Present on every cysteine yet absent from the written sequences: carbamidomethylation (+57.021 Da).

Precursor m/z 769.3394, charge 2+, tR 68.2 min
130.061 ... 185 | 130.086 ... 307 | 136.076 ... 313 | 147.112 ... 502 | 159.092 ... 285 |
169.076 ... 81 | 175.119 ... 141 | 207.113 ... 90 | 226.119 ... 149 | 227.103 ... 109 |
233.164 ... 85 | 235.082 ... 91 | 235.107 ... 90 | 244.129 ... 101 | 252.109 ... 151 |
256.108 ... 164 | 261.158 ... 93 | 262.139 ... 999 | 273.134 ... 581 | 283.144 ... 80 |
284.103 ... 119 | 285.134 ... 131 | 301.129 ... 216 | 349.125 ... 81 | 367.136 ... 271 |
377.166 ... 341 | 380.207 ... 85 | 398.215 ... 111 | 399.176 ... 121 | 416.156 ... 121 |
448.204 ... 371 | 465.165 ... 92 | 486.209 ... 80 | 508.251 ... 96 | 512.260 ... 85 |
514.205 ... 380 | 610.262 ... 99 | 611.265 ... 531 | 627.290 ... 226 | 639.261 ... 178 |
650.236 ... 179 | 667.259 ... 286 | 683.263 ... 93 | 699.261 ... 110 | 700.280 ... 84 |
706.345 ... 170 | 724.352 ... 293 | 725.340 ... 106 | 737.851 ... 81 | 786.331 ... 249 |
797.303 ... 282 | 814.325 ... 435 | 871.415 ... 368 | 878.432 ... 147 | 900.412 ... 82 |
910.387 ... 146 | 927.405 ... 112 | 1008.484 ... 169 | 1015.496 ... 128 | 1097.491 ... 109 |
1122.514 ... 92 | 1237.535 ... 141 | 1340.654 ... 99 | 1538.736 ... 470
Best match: NWDNHFIYADDK, probability 0.99
Calculated monoisotopic mass: 1536.6634 Da | Mass error: +0.6 ppm | Precursor neutral mass: 1536.664 Da
Matched peaks:
130.061 ... 185 "unknown" | 130.086 ... 307 "y1-17" | 136.076 ... 313 "immonium Y" | 147.112 ... 502 "y1" | 159.092 ... 285 "immonium W" |
169.076 ... 81 "unknown" | 175.119 ... 141 "unknown" | 207.113 ... 90 "internal YA-28" | 226.119 ... 149 "unknown" | 227.103 ... 109 "unknown" |
233.164 ... 85 "internal FI-28" | 235.082 ... 91 "unknown" | 235.107 ... 90 "internal YA" | 244.129 ... 101 "y2-18" | 252.109 ... 151 "internal NH" |
256.108 ... 164 "unknown" | 261.158 ... 93 "internal FI" | 262.139 ... 999 "y2" | 273.134 ... 581 "a2" | 283.144 ... 80 "unknown" |
284.103 ... 119 "b2-17" | 285.134 ... 131 "internal HF" | 301.129 ... 216 "b2" | 349.125 ... 81 "unknown" | 367.136 ... 271 "internal DNH" |
377.166 ... 341 "y3" | 380.207 ... 85 "unknown" | 398.215 ... 111 "internal HFI" | 399.176 ... 121 "internal NHF" | 416.156 ... 121 "b3" |
448.204 ... 371 "y4" | 465.165 ... 92 "unknown" | 486.209 ... 80 "unknown" | 508.251 ... 96 "unknown" | 512.260 ... 85 "internal NHFI" |
514.205 ... 380 "internal DNHF" | 610.262 ... 99 "unknown" | 611.265 ... 531 "y5" | 627.290 ... 226 "unknown" | 639.261 ... 178 "a5" |
650.236 ... 179 "b5-17" | 667.259 ... 286 "b5" | 683.263 ... 93 "unknown" | 699.261 ... 110 "unknown" | 700.280 ... 84 "unknown" |
706.345 ... 170 "y6-18" | 724.352 ... 293 "y6" | 725.340 ... 106 "unknown" | 737.851 ... 81 "unknown" | 786.331 ... 249 "a6" |
797.303 ... 282 "b6-17" | 814.325 ... 435 "b6" | 871.415 ... 368 "y7" | 878.432 ... 147 "unknown" | 900.412 ... 82 "unknown" |
910.387 ... 146 "b7-17" | 927.405 ... 112 "b7" | 1008.484 ... 169 "y8" | 1015.496 ... 128 "unknown" | 1097.491 ... 109 "unknown" |
1122.514 ... 92 "y9" | 1237.535 ... 141 "y10" | 1340.654 ... 99 "unknown" | 1538.736 ... 470 "unknown"

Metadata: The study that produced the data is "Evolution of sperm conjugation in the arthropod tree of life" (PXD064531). Recorded for this sample: organism: Cuerna striata; material: spermatostyles (pooled from several males); extract: SDS-PAGE gel slice, in-gel tryptic digest; fraction: gel slice 2. Digestion: trypsin. Tandem mass spectra were obtained on Orbitrap Fusion Lumos.